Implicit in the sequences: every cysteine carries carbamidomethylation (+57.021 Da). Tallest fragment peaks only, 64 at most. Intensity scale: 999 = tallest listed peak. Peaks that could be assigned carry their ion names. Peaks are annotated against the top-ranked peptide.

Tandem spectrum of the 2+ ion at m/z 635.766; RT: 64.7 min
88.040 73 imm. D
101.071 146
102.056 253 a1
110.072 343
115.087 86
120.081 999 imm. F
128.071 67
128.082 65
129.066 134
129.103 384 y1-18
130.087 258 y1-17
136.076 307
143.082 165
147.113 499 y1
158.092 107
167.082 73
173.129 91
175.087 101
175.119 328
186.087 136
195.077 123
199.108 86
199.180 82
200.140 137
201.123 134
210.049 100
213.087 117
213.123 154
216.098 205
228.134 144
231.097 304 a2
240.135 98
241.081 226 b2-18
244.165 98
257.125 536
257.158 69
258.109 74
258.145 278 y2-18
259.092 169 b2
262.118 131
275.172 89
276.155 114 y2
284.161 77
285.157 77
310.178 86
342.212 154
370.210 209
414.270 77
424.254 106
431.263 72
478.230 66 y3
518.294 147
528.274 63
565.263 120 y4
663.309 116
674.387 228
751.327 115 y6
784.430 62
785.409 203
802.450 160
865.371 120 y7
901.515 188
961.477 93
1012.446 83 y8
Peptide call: EEFNDASW[+15.9949]EK
Confidence: 90%
Elemental formula: C55H75N13O22
Calculated monoisotopic mass: 1269.5150 Da
Bonds covered: 7 of 9
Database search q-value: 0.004
Taxon: Caenorhabditis elegans

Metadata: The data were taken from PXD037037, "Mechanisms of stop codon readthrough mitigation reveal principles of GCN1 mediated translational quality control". The study's record names Caenorhabditis elegans and Homo sapiens. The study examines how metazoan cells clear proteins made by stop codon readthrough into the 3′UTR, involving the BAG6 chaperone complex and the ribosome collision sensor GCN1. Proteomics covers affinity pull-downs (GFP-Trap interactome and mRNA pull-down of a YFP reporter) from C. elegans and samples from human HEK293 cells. Protein cleavage by trypsin. Spectra were acquired by HCD fragmentation; the instrument was Q Exactive HF.